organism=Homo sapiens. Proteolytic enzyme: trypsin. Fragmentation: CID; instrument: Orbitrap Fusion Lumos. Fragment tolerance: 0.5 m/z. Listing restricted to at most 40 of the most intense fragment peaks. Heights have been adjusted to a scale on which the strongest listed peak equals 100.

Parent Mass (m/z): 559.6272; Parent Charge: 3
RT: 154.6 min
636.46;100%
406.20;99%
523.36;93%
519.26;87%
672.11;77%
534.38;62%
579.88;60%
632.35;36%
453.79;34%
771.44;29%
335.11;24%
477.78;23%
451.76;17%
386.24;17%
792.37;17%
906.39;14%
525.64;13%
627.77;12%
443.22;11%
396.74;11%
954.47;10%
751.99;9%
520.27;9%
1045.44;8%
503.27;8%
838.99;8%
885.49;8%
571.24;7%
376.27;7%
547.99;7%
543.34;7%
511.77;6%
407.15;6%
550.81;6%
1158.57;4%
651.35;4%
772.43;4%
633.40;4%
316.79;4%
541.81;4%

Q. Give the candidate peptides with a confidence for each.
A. [+229.1629]-IAEEVNC[+57.0215]LLAC[+57.0215]R
Estimated probability: 0.99
Also possible: -

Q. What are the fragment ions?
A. 316.79 [y5^2], 335.11 [y2], 386.24 [a2], 396.74 [y6^2], 406.20 [y3], 407.15 [y3 isotope], 443.22 [b6^2], 453.79 [y7^2], 503.27 [y8^2], 519.26 [y4], 520.27 [y4 isotope], 523.36 [b7^2], 543.34 [b3], 579.88 [b8^2], 627.77 [b9-18^2 or b9-17^2], 632.35 [y5], 633.40 [y5 isotope], 636.46 [b9^2], 672.11 [b10^2], 751.99 [b11^2], 771.44 [b5], 772.43 [b5 isotope], 792.37 [y6], 885.49 [b6], 906.39 [y7], 1045.44 [b7], 1158.57 [b8]

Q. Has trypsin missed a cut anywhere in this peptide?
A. Count: 0.

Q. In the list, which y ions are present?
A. y2, y3, y4, y5, y6, y7 and y8.

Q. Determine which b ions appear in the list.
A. b3, b5, b6, b7, b8, b9, b10 and b11.